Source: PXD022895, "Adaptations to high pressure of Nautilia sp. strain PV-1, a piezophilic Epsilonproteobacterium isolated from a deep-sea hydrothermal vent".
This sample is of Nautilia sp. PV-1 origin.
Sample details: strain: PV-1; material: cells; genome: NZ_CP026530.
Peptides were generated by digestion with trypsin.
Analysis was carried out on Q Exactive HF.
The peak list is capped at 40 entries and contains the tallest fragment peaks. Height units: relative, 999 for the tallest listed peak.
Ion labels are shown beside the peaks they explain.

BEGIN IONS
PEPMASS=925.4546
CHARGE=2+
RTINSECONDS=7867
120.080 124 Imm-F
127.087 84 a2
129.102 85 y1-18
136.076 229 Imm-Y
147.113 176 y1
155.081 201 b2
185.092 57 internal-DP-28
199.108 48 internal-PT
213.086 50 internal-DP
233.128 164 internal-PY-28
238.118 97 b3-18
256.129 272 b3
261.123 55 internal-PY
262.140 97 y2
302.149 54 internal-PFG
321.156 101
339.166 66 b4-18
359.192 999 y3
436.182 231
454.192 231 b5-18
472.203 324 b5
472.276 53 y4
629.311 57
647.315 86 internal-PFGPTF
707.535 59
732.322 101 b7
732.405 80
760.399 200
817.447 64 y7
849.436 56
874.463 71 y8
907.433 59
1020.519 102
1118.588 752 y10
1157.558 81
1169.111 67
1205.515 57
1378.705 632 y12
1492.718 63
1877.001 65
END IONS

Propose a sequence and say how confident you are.
1. GPTTDPYPFGPTFIPDK (confidence 0.99)